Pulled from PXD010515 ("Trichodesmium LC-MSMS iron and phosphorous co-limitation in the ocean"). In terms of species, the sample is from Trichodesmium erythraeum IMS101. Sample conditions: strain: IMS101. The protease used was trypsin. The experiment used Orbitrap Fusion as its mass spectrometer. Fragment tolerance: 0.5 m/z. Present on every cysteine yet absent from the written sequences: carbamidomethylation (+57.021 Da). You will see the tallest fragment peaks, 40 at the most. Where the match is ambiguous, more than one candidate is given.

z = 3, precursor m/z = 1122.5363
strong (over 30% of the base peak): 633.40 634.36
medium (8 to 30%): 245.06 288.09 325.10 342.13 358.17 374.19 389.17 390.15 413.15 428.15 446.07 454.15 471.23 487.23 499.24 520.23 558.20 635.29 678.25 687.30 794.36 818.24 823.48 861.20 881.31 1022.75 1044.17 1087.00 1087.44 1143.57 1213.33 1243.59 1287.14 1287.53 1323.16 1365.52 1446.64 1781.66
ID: DGMGGASFASAELSAQSIDDRPAVQVGDPFLEK
How sure: uncertain
Explained peaks: 245.06 [b6 2+], 389.17 [y3], 471.23 [b6-H2O], 558.20 [b7-H2O], 633.40 [y5], 794.36 [b9], 881.31 [b10], 1087.00 [y20 2+], 1143.57 [y21 2+], 1243.59 [y23 2+], 1287.14 [y24 2+]